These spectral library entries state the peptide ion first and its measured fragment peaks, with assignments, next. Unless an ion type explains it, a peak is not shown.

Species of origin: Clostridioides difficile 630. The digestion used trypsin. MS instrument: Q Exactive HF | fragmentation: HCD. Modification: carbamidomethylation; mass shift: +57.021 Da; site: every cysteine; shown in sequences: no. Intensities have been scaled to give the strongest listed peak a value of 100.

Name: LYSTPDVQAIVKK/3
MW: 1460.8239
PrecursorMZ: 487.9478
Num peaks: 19
129.103 42 y1-H2O+
130.086 12 y1-NH3+
136.076 100 immonium Y
147.113 21 y1+
249.160 49 a2+
275.207 11 y2+
277.154 8 b2+
312.155 4 internal PDV
374.276 7 y3+
440.216 3 internal PDVQ
499.307 55 y9++
511.247 8 internal PDVQA
549.829 3 y10++
558.398 11 y5+
624.336 9 internal PDVQAI
669.431 3 y6-NH3+
686.451 7 y6+
785.528 13 y7+
997.604 34 y9+
Match confidence: 99%

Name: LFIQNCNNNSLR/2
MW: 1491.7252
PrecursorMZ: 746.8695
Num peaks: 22
120.081 98 immonium F
133.043 5 immonium C(cam)
175.119 57 y1+
233.165 92 a2+
242.150 16 internal IQ
261.160 77 b2+
288.203 5 y2+
374.245 4 b3+
375.237 5 y3+
489.277 5 y4+
551.249 12 y9-H2O++
551.742 5 y9-NH3++
586.297 4 y5-NH3+
603.322 14 y5+
700.341 4 y6-NH3+
717.364 24 y6+
877.393 38 y7+
974.413 16 y8-NH3+
991.438 100 y8+
1102.478 30 y9-NH3+
1119.496 78 y9+
1232.588 40 y10+
Match confidence: 99%

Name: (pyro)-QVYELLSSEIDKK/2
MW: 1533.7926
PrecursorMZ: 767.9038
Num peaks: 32
102.055 10 immonium E
129.103 47 y1-H2O+
130.087 10 y1-NH3+
136.076 100 immonium Y
147.113 14 y1+
183.113 3 a2+
201.125 4 internal LS
215.140 15 internal EL-CO
243.135 3 internal EL
244.130 4 internal DK
265.118 6 internal YE-CO
275.208 23 y2+
293.114 88 internal YE
304.116 5 internal SSE
346.176 5 a3+
374.172 47 b3+
390.236 11 y3+
406.195 17 internal YEL
417.199 5 internal LSSE
475.221 11 a4+
503.215 71 b4+
503.318 10 y4+
516.803 11 y9++
616.298 23 b5+
632.360 4 y5+
719.394 20 y6+
729.390 5 b6+
788.414 4 y7-H2O+
806.427 87 y7+
919.511 73 y8+
1032.597 33 y9+
1161.636 12 y10+
Match confidence: 99%

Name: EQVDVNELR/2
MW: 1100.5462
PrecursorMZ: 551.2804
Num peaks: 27
102.056 12 a1+
158.093 2 y1-NH3+
175.119 18 y1+
187.108 6 internal VD-CO
215.103 9 internal VD
230.114 1 a2+
240.098 71 b2-H2O+
241.079 8 b2-NH3+
244.094 2 internal NE
258.109 19 b2+
271.177 4 y2-NH3+
288.203 28 y2+
339.166 10 b3-H2O+
357.177 2 b3+
417.246 9 y3+
454.194 11 b4-H2O+
458.189 4 internal DVNE
477.755 2 y8-H2O++
514.262 6 y4-NH3+
531.290 47 y4+
630.357 50 y5+
727.371 1 y6-H2O+
728.361 6 y6-NH3+
745.384 100 y6+
827.433 2 y7-NH3+
844.452 70 y7+
955.486 6 y8-NH3+
Match confidence: 99%

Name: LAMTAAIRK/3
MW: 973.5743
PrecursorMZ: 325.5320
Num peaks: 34
104.053 23 immonium M
129.103 12 y1-H2O+
130.087 16 y1-NH3+
145.097 17 internal TA-CO
147.113 21 y1+
155.082 3 internal TA-H2O
157.134 39 a2+
173.092 7 internal TA
175.090 47 internal AM-CO
185.129 14 b2+
203.085 18 internal AM
205.101 16 internal MT-CO
215.085 7 internal MT-H2O
233.096 11 internal MT
244.130 2 internal TAA
244.171 6 y4++
279.689 7 y5++
286.121 9 internal AMT-H2O
286.187 6 y2-NH3+
303.213 8 y2+
304.133 7 internal AMT
321.209 7 y6-H2O++
330.214 12 y6++
386.730 3 y7-H2O++
395.734 8 y7++
412.270 3 internal AAIR
416.300 15 y3+
422.247 3 y8-H2O++
470.311 2 y4-NH3+
487.336 53 y4+
558.373 67 y5+
641.409 3 y6-H2O+
642.395 3 y6-NH3+
659.421 100 y6+
Match confidence: 99%

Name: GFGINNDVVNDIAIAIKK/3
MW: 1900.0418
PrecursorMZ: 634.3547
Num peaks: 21
120.081 100 immonium F
129.102 41 y1-H2O+
130.085 6 y1-NH3+
143.118 16 internal GI-CO
147.112 11 y1+
171.113 10 internal GI
177.102 67 a2+
205.097 11 b2+
229.094 8 internal NN
230.079 9 internal ND
262.118 35 b3+
275.207 8 y2+
329.143 9 internal NDV
344.120 24 internal NND
459.327 15 y4+
572.412 11 y5+
643.451 32 y6+
756.540 8 y7+
817.390 6 b8+
985.599 50 y9+
1084.659 22 y10+
Match confidence: 99%